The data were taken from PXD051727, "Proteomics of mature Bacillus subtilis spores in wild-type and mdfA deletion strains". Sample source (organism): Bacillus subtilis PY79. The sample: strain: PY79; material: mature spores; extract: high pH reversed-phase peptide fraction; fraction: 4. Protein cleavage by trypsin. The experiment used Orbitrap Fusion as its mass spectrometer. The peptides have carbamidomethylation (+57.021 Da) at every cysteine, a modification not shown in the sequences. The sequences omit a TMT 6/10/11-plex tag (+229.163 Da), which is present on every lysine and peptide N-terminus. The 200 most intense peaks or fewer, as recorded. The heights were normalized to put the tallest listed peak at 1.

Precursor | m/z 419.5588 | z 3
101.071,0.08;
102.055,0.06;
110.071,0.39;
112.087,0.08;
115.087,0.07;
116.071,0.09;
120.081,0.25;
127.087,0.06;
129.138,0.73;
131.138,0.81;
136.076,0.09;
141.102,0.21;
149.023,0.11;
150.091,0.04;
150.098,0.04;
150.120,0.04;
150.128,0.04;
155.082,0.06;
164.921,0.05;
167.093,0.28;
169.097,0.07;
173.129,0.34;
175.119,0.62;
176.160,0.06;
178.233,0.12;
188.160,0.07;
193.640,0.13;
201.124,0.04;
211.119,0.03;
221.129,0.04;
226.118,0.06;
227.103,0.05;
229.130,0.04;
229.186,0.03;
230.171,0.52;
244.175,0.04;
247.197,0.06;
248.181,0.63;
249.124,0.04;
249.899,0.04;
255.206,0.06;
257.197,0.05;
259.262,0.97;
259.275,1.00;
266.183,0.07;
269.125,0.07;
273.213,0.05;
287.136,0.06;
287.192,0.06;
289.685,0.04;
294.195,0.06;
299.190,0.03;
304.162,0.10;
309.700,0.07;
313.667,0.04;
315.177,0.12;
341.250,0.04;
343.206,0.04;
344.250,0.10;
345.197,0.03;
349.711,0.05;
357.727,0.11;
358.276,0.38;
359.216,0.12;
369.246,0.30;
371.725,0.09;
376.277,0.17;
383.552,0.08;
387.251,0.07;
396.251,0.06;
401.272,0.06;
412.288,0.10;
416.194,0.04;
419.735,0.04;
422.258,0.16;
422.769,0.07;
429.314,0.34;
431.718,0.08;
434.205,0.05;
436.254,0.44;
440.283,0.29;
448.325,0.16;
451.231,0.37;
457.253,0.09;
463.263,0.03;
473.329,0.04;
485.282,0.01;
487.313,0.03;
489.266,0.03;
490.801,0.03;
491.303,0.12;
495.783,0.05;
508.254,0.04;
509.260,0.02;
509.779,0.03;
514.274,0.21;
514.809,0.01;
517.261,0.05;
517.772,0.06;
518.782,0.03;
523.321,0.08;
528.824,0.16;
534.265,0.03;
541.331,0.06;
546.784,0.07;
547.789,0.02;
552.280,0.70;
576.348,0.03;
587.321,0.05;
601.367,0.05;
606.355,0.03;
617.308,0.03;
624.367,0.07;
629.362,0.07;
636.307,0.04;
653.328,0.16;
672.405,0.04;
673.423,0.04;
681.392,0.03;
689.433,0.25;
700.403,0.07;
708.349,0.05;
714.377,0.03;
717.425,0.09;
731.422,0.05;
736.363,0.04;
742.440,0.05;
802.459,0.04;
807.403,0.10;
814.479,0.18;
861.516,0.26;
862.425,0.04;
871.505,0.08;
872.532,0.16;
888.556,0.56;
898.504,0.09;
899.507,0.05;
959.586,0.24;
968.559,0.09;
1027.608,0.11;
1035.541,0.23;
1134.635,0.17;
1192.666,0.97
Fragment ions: y1 at 175.12, y2 at 304.16, y3 at 451.23, y3^2+ at 226.12, y4 at 552.28, y5 at 653.33, b1^2+ at 193.64, y2-NH3 at 287.14, y3-NH3 at 434.21, y4-H2O at 534.27, y6-CH4SO at 736.36, y7-CH4SO at 807.40, b2-NH3 at 440.28, b3-NH3 at 587.32, b5-CH4SO at 742.44, a1 at 358.28, a2 at 429.31, a3 at 576.35, immonium E at 102.06, immonium R-NH3 at 112.09, immonium F at 120.08, tag ion at 230.17, reporter ion at 129.14, reporter ion at 131.14
Sequence: RAM[Oxidation]TTFER 99%
Precursor mass error: -0.0 ppm
Explained intensity: 30%
Source protein: Fructose-1,6-bisphosphatase class 3 (fbp, Q45597)
Precursor neutral mass: 1255.655 Da
Residues the ladder does not order: A2-M3